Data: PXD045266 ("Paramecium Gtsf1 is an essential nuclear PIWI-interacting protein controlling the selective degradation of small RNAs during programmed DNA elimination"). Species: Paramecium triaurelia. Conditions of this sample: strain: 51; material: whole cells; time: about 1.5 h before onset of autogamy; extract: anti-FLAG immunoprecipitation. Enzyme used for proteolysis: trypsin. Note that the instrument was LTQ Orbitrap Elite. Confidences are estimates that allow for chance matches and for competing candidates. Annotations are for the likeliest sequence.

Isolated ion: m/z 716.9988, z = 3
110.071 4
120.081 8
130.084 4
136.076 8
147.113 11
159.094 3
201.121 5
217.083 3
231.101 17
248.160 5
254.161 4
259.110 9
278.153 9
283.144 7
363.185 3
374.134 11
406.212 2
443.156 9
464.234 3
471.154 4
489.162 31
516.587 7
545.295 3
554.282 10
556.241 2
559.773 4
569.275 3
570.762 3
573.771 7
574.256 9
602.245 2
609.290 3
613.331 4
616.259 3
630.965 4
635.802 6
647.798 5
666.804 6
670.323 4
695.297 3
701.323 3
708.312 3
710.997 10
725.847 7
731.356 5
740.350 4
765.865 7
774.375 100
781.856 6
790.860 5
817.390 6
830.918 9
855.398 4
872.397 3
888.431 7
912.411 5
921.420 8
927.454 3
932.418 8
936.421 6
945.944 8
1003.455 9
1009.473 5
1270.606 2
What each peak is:
mz,ion
147.11,y1
278.15,y2
406.21,y3
569.28,y4
670.32,y5
817.39,y6
932.42,y7
1003.46,y8
570.76,y9++
647.80,y11++
725.85,y12++
774.38,y13++
830.92,y14++
888.43,y15++
945.94,y16++
630.97,y16+++
259.11,b2
374.13,b3
489.16,b4
602.25,b5
855.40,b7
1009.47,b9
573.77,b10++
609.29,b11++
666.80,b12++
790.86,b14++
872.40,b15++
936.42,b16++
130.08,y1-NH3
765.87,y13-NH3++
471.15,b4-H2O
781.86,b14-H2O++
711.00,prec-H2O+++
254.16,int(PR)
545.30,int(PRPGH)
110.07,H immonium
120.08,F immonium
136.08,Y immonium
Leading candidate: [Gln->pyro-Glu]-QFDDIPRPGHADFTYQMK
Probability correct: 0.99
Molecular formula: C97H137N25O29S
Precursor error: +0.5 ppm
Matched intensity: 72%
Backbone bonds with an ion: 15 of 17
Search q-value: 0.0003
Neutral mass: 2147.975 Da
Residues whose order the peaks leave open: Q1-F2, P8-G9